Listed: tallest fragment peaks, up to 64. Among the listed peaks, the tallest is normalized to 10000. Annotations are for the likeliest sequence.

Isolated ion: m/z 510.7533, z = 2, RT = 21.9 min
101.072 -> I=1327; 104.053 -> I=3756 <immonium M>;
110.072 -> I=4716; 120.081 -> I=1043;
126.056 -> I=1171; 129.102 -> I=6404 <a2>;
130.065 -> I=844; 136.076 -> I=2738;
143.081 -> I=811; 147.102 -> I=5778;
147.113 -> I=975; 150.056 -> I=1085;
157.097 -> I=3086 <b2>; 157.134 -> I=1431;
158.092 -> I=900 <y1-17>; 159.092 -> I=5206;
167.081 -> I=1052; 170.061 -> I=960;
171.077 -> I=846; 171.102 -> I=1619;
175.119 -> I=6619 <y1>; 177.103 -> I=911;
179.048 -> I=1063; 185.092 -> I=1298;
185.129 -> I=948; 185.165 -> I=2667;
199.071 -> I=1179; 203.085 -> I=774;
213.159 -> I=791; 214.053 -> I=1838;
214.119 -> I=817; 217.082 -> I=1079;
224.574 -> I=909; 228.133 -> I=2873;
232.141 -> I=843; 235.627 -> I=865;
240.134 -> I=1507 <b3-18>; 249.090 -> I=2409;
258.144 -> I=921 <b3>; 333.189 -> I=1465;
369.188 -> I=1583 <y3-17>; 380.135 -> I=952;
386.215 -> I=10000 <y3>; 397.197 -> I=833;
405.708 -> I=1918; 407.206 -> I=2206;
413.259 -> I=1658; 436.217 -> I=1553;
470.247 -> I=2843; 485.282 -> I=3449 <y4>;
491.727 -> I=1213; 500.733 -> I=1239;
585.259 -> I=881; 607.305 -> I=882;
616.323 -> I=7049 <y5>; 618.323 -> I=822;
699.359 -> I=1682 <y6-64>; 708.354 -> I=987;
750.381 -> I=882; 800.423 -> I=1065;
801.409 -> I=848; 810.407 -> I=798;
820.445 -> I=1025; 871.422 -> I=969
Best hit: GVTM(ox)MVPNR
Reliability: almost certain
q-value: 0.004

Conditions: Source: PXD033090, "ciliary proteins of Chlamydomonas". Organism: Chlamydomonas reinhardtii. The sample: strain: 21gr (CC-1690, mt+); genotype: wild type; material: cilia. The protease used was trypsin. Which instrument and fragmentation? Q Exactive HF and HCD.